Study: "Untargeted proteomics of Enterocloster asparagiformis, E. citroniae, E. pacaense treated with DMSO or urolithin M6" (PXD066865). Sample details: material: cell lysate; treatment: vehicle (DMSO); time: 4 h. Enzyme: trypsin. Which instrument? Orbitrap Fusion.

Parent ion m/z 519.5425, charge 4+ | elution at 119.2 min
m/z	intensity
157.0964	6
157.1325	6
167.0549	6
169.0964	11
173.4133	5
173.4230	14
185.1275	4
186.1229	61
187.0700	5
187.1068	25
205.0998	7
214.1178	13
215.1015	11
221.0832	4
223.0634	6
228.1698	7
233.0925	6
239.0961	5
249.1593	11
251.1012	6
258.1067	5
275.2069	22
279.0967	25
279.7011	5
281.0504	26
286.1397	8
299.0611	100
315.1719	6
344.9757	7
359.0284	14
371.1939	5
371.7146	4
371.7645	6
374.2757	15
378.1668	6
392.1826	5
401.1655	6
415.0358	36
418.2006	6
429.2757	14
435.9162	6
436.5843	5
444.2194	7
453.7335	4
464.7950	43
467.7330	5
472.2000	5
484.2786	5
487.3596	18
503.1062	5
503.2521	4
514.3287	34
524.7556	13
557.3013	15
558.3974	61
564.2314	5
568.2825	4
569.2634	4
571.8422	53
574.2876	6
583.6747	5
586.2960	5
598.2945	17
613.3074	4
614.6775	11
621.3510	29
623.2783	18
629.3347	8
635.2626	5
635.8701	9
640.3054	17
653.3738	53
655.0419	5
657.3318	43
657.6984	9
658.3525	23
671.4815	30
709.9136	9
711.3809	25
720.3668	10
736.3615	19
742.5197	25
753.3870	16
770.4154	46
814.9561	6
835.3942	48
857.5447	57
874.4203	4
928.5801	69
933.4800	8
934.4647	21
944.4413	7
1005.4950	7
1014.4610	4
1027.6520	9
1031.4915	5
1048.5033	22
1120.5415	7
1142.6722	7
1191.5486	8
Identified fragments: y(2) +KK 275.2069; y(3) +V 374.2757; y(4) +L 487.3596; y(5) +A 558.3974; y(5) 2+ 279.7011; y(6) +I 671.4815; y(7) +A 742.5197; y(7) 2+ 371.7645; y(8) +D 857.5447; y(8) 2+ 429.2757; y(9) +A 928.5801; y(9) 2+ 464.7950; y(10) +V 1027.6520; y(10) 2+ 514.3287; y(11) +D 1142.6722; y(11) 2+ 571.8422; y(12) 2+ +Y 653.3738; y(12) 3+ 435.9162; y(13) 2+ +L 709.9136; y(17) 3+ 621.3510; b(2) +NV 214.1178; b(5) +DRT 586.2960; b(6) +A 657.3318; b(7) +L 770.4154; b(8) +Y 933.4800; b(9) +D 1048.5033; b(9) 2+ 524.7556; b(10) 2+ +V 574.2876; b(5)-H2O 568.2825; b(5)-NH3 569.2634; b(6)-NH3 640.3054; b(7)-NH3 753.3870; a(2) 186.1229; a(6) 629.3347; internal AL-CO 157.1325; internal AL 185.1275; internal AD 187.0700; internal VD-CO 187.1068; internal VD 215.1015; internal VK 228.1698; internal YD-CO 251.1012; internal ADA 258.1067; internal YD 279.0967; internal DVA 286.1397; internal ADAI 371.1939; internal YDV 378.1668; internal LYD 392.1826; internal DVAD 401.1655; internal DRTA 444.2194
Peptide matches:
- NVDRTALYDVADAIALVKK [0.99]
PTMs: none | Chemical formula: C92H155N25O29 | Precursor error: -0.7 ppm | Matched intensity: 61% | Bonds covered: 14 of 18 | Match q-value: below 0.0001 | Observed mass: 2074.141 Da